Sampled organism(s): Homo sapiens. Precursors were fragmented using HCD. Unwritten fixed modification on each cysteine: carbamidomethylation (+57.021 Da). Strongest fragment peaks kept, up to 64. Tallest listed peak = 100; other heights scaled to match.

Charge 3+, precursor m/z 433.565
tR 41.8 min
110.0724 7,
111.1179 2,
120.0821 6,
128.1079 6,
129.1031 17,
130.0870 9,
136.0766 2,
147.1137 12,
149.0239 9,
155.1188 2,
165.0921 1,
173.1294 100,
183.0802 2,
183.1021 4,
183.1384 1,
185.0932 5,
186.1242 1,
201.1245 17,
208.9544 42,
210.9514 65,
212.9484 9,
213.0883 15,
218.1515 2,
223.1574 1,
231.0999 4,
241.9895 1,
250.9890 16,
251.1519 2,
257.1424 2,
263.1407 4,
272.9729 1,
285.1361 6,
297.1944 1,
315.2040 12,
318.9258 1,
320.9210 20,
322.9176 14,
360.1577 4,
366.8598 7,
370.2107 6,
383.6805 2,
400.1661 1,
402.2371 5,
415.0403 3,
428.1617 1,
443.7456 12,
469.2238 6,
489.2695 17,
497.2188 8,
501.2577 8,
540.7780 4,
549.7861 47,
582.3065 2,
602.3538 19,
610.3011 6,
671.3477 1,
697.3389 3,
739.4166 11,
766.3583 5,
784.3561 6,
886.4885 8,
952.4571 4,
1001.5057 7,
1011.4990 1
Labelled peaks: 110.07 (imm H), 120.08 (imm F), 129.10 (y1-H2O), 130.09 (y1-NH3), 147.11 (y1), 173.13 (a2), 185.09 (internal SP), 201.12 (b2), 213.09 (internal PD), 218.15 (y2), 223.16 (internal HL-CO), 251.15 (internal HL), 257.14 (internal FH-CO), 285.14 (internal FH), 297.19 (y3-H2O), 315.20 (y3), 360.16 (internal PDF), 366.86 (y10^3), 370.21 (y7^2), 400.17 (internal DFH), 402.24 (y4), 443.75 (y8^2), 489.27 (y5), 497.22 (internal PDFH), 501.26 (y9^2), 540.78 (y10-H2O^2), 549.79 (y10^2), 602.35 (y6), 610.30 (internal PDFHL), 697.34 (b6), 739.42 (y7), 886.49 (y8), 1001.51 (y9)
Rank 1: TVPDFHLSSPAK
How sure: 0.99
Mods: none
Intensity explained: 62%
Bond coverage: 10 of 11
Source protein: Serine/threonine-protein kinase PLK2 (PLK2, Q9NYY3)
Location: 350-361
Residues the ladder does not order: T1-V2